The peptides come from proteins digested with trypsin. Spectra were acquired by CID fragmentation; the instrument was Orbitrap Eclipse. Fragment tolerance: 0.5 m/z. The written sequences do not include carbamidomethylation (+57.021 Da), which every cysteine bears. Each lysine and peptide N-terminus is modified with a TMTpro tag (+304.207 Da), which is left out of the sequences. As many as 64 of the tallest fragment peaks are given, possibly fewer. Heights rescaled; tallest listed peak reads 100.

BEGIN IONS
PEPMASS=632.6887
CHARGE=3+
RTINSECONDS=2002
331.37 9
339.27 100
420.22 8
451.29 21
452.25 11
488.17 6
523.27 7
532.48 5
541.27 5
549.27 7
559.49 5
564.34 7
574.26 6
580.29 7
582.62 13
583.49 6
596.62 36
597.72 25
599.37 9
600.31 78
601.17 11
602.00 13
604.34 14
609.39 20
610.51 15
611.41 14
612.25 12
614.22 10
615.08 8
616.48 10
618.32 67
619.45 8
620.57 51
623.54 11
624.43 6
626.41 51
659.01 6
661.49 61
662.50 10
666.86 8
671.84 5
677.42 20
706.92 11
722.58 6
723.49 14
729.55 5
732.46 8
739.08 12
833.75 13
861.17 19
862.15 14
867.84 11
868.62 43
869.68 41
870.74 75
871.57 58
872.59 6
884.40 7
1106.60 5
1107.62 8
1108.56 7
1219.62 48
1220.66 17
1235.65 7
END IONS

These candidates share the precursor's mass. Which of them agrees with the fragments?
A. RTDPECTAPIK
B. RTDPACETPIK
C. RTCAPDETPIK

Option: A; peptide: RTDPECTAPIK.

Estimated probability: 99%
Fragment ions: b3++ 339.27, b8++ 618.32, y3 661.49, y8 1219.62, y1 451.29, b8-H2O++ 609.39, b3 677.42, y8 isotope 1220.66, b10++ 723.49, y5 833.75, b7++ 582.62, y3 isotope 662.50, y3++ 331.37, y4 732.46, b9++ 666.86, y2 564.34, b8 1235.65, b6-H2O++ 523.27, b6++ 532.48